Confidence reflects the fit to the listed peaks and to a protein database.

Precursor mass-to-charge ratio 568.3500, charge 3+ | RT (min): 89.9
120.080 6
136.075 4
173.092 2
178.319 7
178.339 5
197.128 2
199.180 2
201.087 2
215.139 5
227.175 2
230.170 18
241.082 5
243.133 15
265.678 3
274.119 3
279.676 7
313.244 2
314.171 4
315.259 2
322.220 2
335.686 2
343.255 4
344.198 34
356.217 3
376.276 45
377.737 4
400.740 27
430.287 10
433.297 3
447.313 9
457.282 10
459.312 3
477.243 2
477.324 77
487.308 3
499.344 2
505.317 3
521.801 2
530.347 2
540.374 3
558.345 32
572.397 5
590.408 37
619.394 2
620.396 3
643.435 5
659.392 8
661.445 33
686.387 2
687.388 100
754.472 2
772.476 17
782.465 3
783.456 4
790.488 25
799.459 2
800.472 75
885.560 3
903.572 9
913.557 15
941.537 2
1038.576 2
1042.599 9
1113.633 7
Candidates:
1) (tmt)-K(lac)QELLEALTK(tmt) | leaning
Precursor neutral mass: 1702.028 Da
Fragment annotation: internal-EA-CO = 173.092, internal-LT-H2O = 197.128, internal-LL-CO = 199.180, internal-EA = 201.087, internal-LT = 215.139, internal-LL = 227.175, intact tag = 230.170, internal-EL = 243.133, b2^2 = 279.676, internal-LEA = 314.171, y4-H2O^2 = 322.220, b3-NH3^2 = 335.686, b3^2 = 344.198, internal-ELL = 356.217, y1 = 376.276, b4^2 = 400.740, b1 = 430.287, b5^2 = 457.282, y2-H2O = 459.312, y2 = 477.324, b6^2 = 521.801, a2 = 530.347, b2 = 558.345, y3-H2O = 572.397, y3 = 590.408, y4-H2O = 643.435, a3 = 659.392, y4 = 661.445, b3 = 687.388, y5-H2O = 772.476, b4-H2O = 782.465, y5 = 790.488, b4 = 800.472, y6-H2O = 885.560, y6 = 903.572, b5 = 913.557, b6 = 1042.599, b7 = 1113.633

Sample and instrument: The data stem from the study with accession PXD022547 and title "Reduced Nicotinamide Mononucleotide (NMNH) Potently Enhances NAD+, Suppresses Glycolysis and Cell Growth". The sample was prepared from Homo sapiens. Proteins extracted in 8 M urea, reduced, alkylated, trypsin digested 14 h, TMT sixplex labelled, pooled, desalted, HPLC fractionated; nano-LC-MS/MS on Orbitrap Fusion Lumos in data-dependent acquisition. Sample conditions: material: cultured cells. Cleaved with trypsin. Recorded with HCD fragmentation (instrument: Orbitrap Fusion Lumos).